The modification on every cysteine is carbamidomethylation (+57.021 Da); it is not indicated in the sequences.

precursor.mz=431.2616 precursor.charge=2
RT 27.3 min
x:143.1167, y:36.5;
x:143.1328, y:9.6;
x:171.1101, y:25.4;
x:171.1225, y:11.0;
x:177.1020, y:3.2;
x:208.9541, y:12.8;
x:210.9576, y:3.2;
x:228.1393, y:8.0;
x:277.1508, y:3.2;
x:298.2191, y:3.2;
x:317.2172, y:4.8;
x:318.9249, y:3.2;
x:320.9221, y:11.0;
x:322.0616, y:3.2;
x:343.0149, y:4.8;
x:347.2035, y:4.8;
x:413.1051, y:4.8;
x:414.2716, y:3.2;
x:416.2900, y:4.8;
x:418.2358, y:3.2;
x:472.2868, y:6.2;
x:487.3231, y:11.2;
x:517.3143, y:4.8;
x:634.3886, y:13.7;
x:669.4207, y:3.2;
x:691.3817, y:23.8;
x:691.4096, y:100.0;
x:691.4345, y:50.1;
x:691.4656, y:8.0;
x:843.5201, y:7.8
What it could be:
* GLGFAVGLK | 99%
Modified residues: none | Chemical formula: C41H68N10O10 | Theoretical neutral mass: 860.5120 Da | Mass error: -3.9 ppm | Share of listed intensity explained: 50% | Cleavages seen: 5 of 8 | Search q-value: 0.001
Peak identities: 143.1167 a(2)+, 171.1101 b(2)+, 317.2172 y(3)+, 416.2900 y(4)+, 487.3231 y(5)+, 634.3886 y(6)+, 691.4096 y(7)+

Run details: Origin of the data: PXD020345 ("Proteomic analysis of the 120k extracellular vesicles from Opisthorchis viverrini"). Sample origin: Opisthorchis viverrini. The sample: material: 120k extracellular vesicles from adult worm excretory/secretory products; medium: RPMI 1640 with 1% glucose; extract: intravesicular cargo proteins (sonication release); fraction: gel slice 2. Digested with trypsin. Data acquired on TripleTOF 6600.